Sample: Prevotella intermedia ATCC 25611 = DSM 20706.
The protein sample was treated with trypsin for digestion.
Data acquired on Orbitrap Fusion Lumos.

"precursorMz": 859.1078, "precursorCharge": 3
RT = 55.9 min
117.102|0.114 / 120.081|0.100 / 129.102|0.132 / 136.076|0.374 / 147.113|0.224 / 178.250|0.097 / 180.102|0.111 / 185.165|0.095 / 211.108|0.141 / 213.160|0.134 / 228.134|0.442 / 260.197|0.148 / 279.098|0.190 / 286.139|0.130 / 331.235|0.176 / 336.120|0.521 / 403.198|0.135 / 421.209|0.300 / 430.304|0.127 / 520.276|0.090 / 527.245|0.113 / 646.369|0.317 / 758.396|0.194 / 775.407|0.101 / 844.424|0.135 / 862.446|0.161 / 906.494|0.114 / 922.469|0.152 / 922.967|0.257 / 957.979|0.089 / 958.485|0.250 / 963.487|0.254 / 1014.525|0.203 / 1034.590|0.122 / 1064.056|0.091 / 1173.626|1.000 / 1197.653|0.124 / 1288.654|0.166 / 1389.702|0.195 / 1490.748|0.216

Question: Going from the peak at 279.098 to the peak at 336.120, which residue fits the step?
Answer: A residue mass of 57.021, that of glycine (G), matches the observed gap of 57.022.

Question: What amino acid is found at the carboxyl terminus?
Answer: K = lysine.

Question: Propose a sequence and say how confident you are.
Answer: YDGIVLAGVGDGNFYKDVFDVALK (confidence 99%)

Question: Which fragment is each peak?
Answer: [(120.081, "Imm-F"), (129.102, "y(1)-H2O+"), (136.076, "Imm-Y"), (147.113, "y(1)+"), (228.134, "int AGV"), (260.197, "y(2)+"), (279.098, "b(2)+"), (286.139, "int DGI"), (331.235, "y(3)+"), (336.120, "b(3)+"), (430.304, "y(4)+"), (758.396, "y(13)++"), (844.424, "y(15)++"), (906.494, "y(8)+"), (922.469, "y(17)++"), (922.967, "y(17)++ iso1"), (957.979, "y(18)++"), (1014.525, "y(19)++"), (1034.590, "y(9)+"), (1064.056, "y(20)++"), (1197.653, "y(10)+")]

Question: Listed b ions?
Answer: b2 and b3.